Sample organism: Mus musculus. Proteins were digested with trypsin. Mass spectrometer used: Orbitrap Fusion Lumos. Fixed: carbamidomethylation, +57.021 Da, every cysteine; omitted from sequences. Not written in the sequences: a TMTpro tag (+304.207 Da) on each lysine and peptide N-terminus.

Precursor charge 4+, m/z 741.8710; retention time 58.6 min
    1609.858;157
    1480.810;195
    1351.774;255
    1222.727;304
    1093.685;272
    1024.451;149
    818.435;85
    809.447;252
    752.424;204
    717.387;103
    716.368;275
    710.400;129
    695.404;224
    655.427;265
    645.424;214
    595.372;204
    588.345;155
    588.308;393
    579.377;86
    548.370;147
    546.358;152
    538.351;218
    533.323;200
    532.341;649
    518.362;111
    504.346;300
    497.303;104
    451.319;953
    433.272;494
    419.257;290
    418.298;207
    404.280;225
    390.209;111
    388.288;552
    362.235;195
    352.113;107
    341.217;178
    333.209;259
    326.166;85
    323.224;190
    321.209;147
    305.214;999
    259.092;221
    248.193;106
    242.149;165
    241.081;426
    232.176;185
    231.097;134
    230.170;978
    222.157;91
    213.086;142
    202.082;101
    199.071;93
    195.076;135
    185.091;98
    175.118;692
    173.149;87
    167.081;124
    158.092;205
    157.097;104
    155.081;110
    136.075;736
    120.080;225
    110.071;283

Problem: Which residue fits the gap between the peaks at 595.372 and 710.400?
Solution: A gap of 115.028 fits aspartate (D), residue mass 115.027.

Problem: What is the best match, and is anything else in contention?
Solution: LDQKEEEEEEEEEDGSK (confidence 99%)

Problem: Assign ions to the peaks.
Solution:
305.21,cleaved tag
451.32,y1
1222.73,b5
1093.69,b4
1351.77,b6
538.35,y2
418.30,b1
595.37,y3
533.32,b2
1480.81,b7
1609.86,b8
710.40,y4

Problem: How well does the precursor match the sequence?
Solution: Referenced to the computed m/z of 741.8711, the error is -0.1 ppm.

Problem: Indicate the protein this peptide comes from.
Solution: Activity-dependent neuroprotector homeobox protein (Adnp, Q9Z103), residues 925 to 941.